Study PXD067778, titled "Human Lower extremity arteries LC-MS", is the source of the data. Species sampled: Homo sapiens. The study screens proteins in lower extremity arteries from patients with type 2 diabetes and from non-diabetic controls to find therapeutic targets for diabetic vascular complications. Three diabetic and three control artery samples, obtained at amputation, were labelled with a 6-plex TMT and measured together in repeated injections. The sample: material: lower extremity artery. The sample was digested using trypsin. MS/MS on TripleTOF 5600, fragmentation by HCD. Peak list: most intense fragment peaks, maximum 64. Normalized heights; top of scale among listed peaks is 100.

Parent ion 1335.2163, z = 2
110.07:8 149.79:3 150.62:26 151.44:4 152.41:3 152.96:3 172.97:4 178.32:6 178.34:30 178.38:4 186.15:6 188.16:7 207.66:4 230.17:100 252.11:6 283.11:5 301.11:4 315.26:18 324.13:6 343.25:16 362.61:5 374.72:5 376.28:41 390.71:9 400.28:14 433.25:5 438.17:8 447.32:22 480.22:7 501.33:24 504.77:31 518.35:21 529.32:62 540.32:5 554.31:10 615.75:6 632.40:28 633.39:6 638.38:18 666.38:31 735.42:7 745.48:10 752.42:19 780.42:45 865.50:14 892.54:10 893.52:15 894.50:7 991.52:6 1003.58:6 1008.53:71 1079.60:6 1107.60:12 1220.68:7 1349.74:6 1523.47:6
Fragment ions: y1+ +K[+229.1629] at 376.28, y2+ +A at 447.32, y3+ +A at 518.35, y4+ +N at 632.40, y5+ +I at 745.48, y6+ +F at 892.54, b1+ +[+229.1629]-L at 343.25, b2+ +G at 400.28, b3+ +E at 529.32, b4+ +H at 666.38, b5+ +N at 780.42, b6+ +I at 893.52, b7+ +D at 1008.53, b8+ +V at 1107.60, b9+ +L at 1220.68, b10+ +E at 1349.74, y7-NH3+ at 1003.58, a1+ at 315.26, a3+ at 501.33, a4+ at 638.38, a5+ at 752.42, a8+ at 1079.60, internal HN at 252.11, internal EGN-H2O at 283.11, internal EGN at 301.11, internal GEH at 324.13, internal GEHN at 438.17, imm H at 110.07, tag ion at 230.17
Likeliest peptide: [+229.1629]-LGEHNIDVLEGNEQFINAAK[+229.1629] (prob. 99%)
Modified residues: a TMT 6/10/11-plex tag on the N-terminus and a TMT 6/10/11-plex tag on K20 | Molecular formula: C112[13C]8H191N29[15N]2O37 | Intensity explained: 74% | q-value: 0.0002 | From protein: Trypsin (P00761) | Protein positions: 58-77 | Protein's organism: Sus scrofa | Observed mass: 2668.418 Da | Order not shown by the fragments: G11-Q14